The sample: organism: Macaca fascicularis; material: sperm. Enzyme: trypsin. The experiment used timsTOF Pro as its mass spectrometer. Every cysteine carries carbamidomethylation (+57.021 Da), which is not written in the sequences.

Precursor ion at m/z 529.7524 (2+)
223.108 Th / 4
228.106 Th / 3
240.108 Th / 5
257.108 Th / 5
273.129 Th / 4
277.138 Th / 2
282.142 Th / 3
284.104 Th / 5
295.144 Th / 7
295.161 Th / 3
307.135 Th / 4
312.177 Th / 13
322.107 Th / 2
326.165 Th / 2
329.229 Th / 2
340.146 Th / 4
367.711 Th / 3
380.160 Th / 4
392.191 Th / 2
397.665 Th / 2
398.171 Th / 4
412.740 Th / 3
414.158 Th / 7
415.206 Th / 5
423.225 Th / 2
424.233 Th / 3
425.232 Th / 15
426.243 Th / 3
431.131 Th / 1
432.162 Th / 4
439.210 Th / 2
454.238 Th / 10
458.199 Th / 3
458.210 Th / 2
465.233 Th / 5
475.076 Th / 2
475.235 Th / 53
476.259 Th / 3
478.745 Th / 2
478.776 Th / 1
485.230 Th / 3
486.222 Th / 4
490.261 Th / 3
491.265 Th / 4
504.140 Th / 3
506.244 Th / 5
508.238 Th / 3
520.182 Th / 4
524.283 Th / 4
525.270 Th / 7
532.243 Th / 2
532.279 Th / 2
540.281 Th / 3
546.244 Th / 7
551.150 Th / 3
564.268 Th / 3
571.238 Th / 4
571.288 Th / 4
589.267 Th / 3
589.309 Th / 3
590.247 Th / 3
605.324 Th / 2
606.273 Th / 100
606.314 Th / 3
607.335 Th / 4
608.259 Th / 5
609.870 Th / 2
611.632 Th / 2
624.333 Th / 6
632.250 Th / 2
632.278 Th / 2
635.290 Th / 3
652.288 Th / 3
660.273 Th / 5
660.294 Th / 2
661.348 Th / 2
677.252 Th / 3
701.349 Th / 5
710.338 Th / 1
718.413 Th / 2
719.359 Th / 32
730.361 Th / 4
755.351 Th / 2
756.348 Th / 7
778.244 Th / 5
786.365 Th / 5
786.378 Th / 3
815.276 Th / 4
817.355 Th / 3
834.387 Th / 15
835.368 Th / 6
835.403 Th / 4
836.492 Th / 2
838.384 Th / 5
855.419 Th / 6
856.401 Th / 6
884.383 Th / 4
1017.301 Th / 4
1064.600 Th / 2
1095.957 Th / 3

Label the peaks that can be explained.
| m/z | ion |
|---|---|
| 312.177 | y2 +HR |
| 475.235 | y3 +Y |
| 606.273 | y4 +M |
| 719.359 | y5 +L |
| 834.387 | y6 +D |
| 340.146 | b3 +[-17.0265]-QID |
| 884.383 | b7 |
| 295.144 | y2-NH3 |
| 458.210 | y3-NH3 |
| 817.355 | y6-NH3 |
| 465.233 | y7-H2O^2 |
| 432.162 | int MYH |

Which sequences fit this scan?
[-17.0265]-QIDLMYHR
Posterior probability: 0.99
Next best: -

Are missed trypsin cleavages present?
Zero.